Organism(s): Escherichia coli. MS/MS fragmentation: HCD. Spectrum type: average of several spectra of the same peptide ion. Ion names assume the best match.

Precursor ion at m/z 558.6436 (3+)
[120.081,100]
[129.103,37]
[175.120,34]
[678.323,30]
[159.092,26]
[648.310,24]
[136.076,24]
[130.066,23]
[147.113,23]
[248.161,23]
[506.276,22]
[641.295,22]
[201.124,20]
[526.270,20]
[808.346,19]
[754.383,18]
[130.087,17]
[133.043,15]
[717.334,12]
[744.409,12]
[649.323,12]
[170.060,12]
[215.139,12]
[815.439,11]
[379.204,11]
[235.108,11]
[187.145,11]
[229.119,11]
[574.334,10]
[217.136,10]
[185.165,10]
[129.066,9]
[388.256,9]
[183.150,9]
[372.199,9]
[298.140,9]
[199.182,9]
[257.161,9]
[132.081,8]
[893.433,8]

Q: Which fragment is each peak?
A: y1 147.113, y3 388.256, y4 574.334, b2 215.139, b6 744.409, b7 815.439, y1-H2O 129.103, y1-NH3 130.087, y2-H2O 257.161, y5-NH3++ 372.199, a2 187.145, F immonium 120.081, W immonium 159.092

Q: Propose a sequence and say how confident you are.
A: TLRPFEAVWWLQK (very high)

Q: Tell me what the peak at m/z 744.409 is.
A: The peak at m/z 744.409 comes from b6, that is, the first 6 residues (TLRPFE), charge 1+.

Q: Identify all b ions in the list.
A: b2, b6 and b7.

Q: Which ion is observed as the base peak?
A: Ion: F immonium. m/z: 120.081. Corresponds to the immonium ion of phenylalanine.

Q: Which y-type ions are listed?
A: y1, y3 and y4.